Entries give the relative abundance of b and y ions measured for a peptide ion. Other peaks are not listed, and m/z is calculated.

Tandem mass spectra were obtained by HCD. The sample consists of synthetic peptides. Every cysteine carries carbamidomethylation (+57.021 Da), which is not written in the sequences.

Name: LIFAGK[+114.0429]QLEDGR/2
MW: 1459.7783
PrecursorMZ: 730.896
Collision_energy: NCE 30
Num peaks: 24
175.119 50 y1
227.175 629 b2
232.140 420 y2
347.167 220 y3
374.244 290 b3
445.281 60 b4
476.210 270 y4
480.249 90 y7²⁺
502.302 30 b5
508.760 250 y8²⁺
544.278 270 y9²⁺
589.294 350 y5
617.812 999 y10²⁺
674.354 200 y11²⁺
717.353 450 y6
744.440 70 b6
872.499 40 b7
959.490 190 y7
985.583 30 b8
1016.512 959 y8
1087.549 689 y9
1229.652 30 b10
1234.617 799 y10
1347.702 20 y11

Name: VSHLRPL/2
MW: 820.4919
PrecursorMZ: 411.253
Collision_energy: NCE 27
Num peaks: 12
132.102 20 y1
187.108 70 b2
229.155 90 y2
297.180 20 b5²⁺
318.203 999 y5²⁺
324.167 100 b3
361.719 819 y6²⁺
385.256 130 y3
498.340 579 y4
593.352 30 b5
635.399 290 y5
722.431 230 y6

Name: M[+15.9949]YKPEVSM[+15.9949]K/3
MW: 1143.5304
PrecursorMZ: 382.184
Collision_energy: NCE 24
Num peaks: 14
147.113 210 y1
191.094 90 y3²⁺
240.628 50 y4²⁺
294.148 100 y2
305.149 70 y5²⁺
311.106 50 b2
353.676 230 y6²⁺
381.180 999 y3
417.723 270 y7²⁺
480.249 420 y4
499.255 140 y8²⁺
609.291 70 y5
665.296 160 b5
706.344 330 y6

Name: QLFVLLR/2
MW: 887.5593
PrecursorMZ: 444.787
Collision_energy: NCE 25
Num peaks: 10
175.119 130 y1
242.150 140 b2
250.681 30 y4²⁺
288.203 250 y2
324.216 160 y5²⁺
389.218 50 b3
401.287 919 y3
500.355 519 y4
647.424 999 y5
760.508 70 y6

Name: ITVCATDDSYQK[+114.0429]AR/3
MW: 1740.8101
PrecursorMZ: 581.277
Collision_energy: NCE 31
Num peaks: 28
175.119 220 y1
215.139 599 b2
244.651 20 y3²⁺
246.156 380 y2
308.680 50 y4²⁺
390.212 110 y5²⁺
433.728 60 y6²⁺
474.238 50 b4
488.294 709 y3
491.241 50 y7²⁺
545.275 20 b5
548.755 50 y8²⁺
599.278 100 y9²⁺
616.353 999 y4
634.797 170 y10²⁺
646.323 20 b6
714.812 789 y11²⁺
761.350 20 b7
764.346 270 y12²⁺
779.416 440 y5
814.870 140 y13²⁺
866.448 350 y6
876.377 60 b8
981.475 270 y7
1096.502 350 y8
1197.549 440 y9
1268.587 310 y10
1428.617 70 y11

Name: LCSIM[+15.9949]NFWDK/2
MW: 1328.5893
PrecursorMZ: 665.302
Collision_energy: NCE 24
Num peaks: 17
147.113 80 y1
262.140 130 y2
274.122 589 b2
361.154 90 b3
448.219 120 y3
474.238 20 b4
595.287 40 y4
608.760 420 y9²⁺
621.273 20 b5
709.330 110 y5
856.366 230 y6
882.385 30 b7
969.450 140 y7
1056.482 999 y8
1068.464 10 b8
1183.491 40 b9
1216.513 80 y9

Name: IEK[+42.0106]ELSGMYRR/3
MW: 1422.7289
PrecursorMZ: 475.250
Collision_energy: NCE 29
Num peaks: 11
175.119 40 y1
243.134 90 b2
341.676 20 y5²⁺
385.192 50 y6²⁺
413.239 40 b3
441.734 150 y7²⁺
506.256 300 y8²⁺
591.308 959 y9²⁺
655.830 999 y10²⁺
682.345 10 y5
769.377 20 y6

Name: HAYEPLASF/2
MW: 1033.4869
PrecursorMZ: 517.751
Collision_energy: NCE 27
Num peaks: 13
166.086 999 y1
209.103 60 b2
253.118 929 y2
299.635 140 b5²⁺
324.155 70 y3
356.177 120 b6²⁺
372.167 60 b3
391.695 70 b7²⁺
501.209 460 b4
598.262 160 b5
711.346 589 b6
782.383 809 b7
869.415 330 b8

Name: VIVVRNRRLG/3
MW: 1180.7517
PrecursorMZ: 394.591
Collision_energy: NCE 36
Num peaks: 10
189.123 89 y2
213.160 444 b2
312.228 44 b3
345.224 244 y3
386.238 89 y6²⁺
435.773 200 y7²⁺
485.307 999 y8²⁺
501.326 67 y4
541.849 999 y9²⁺
615.369 89 y5

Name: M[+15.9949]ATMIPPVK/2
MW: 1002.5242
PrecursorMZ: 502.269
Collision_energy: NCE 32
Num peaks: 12
147.113 100 y1
219.080 260 b2
246.181 20 y2
320.127 70 b3
343.234 90 y3
440.287 999 y4
451.168 40 b4
553.371 110 y5
564.252 30 b5
684.411 110 y6
785.459 220 y7
856.496 60 y8